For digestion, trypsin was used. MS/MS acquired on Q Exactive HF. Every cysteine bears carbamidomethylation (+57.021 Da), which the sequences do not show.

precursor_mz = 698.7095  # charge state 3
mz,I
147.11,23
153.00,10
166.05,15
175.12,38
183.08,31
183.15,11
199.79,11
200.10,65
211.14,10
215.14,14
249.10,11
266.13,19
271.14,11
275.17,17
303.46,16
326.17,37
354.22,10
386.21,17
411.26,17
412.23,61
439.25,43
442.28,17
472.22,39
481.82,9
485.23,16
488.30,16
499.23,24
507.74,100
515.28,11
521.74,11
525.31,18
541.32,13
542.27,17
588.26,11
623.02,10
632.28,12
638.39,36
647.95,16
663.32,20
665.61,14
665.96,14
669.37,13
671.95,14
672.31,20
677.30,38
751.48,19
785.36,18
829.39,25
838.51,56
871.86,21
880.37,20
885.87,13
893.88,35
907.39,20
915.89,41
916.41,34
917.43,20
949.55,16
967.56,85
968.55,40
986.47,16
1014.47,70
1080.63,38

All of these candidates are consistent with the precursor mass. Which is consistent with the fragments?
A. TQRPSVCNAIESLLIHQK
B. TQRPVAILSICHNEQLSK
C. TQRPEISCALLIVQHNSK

A. b and y ions matched to peaks: 16 for A, 2 for B and 2 for C.

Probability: 0.99
What each peak is:
147.11 y1
275.17 y2
412.23 y3
525.31 y4
638.39 y5
751.48 y6
838.51 y7
967.56 y8
1080.63 y9
386.21 b3
669.37 b6
829.39 b7
472.22 b8^2
1014.47 b9
507.74 b9^2
672.31 b12^2
949.55 y8-H2O
499.23 b9-NH3^2
663.32 b12-H2O^2
986.47 a9
266.13 HQ internal